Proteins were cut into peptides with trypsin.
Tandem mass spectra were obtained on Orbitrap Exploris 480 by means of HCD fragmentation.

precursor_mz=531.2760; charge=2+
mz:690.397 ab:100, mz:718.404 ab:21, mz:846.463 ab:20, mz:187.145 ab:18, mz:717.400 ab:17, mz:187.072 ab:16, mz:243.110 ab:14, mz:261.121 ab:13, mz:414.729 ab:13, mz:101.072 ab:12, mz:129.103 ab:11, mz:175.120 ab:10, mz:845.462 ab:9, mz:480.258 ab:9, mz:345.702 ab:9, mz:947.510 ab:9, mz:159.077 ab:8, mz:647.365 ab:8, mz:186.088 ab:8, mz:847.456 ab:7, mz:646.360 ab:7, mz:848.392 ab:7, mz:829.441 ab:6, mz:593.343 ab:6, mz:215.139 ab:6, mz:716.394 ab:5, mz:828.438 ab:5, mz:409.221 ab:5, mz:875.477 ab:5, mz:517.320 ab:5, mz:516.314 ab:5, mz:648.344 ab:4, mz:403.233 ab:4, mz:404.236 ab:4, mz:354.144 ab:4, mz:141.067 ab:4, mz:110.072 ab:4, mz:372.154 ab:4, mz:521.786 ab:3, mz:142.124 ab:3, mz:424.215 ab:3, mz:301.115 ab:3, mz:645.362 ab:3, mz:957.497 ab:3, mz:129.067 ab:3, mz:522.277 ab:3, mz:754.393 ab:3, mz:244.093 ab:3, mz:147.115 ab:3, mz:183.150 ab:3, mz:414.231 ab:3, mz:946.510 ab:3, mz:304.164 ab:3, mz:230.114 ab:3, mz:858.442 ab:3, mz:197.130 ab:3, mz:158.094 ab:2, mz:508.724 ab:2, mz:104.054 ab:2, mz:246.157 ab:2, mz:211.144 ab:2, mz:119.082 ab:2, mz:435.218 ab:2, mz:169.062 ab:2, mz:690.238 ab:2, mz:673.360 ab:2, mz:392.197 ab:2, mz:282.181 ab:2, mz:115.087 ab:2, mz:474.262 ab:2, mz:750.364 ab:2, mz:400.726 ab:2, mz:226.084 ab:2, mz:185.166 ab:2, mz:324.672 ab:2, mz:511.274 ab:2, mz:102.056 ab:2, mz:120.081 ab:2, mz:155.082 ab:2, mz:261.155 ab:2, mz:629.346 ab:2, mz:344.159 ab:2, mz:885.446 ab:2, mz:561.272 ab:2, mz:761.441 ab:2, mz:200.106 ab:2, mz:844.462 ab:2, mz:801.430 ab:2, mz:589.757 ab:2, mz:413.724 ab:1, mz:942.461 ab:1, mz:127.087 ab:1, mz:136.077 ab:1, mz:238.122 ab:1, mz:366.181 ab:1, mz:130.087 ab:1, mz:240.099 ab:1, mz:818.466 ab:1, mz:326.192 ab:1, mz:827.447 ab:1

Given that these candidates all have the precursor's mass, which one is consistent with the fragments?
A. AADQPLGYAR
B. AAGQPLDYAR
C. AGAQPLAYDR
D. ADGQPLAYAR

Candidate D.

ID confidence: 99%
Peak labels:
| m/z | ion |
|---|---|
| 175.12 | y1 |
| 246.16 | y2 |
| 409.22 | y3 |
| 480.26 | y4 |
| 593.34 | y5 |
| 690.40 | y6 |
| 345.70 | y6++ |
| 875.48 | y8 |
| 187.07 | b2 |
| 244.09 | b3 |
| 372.15 | b4 |
| 158.09 | y1-NH3 |
| 392.20 | y3-NH3 |
| 801.43 | y7-NH3 |
| 169.06 | b2-H2O |
| 226.08 | b3-H2O |
| 354.14 | b4-H2O |
| 159.08 | a2 |
| 344.16 | a4 |
| 282.18 | internal-PLA |
| 301.12 | internal-DGQ |
| 101.07 | imm Q |
| 136.08 | imm Y |
Further peaks fit a co-eluting peptide: LTQAEIVER, 2+, precursor 529.80. Ions: b2 215.14, y2 304.16, y3 403.23, y4 516.31, y5 645.36, y6 716.39, y7 844.46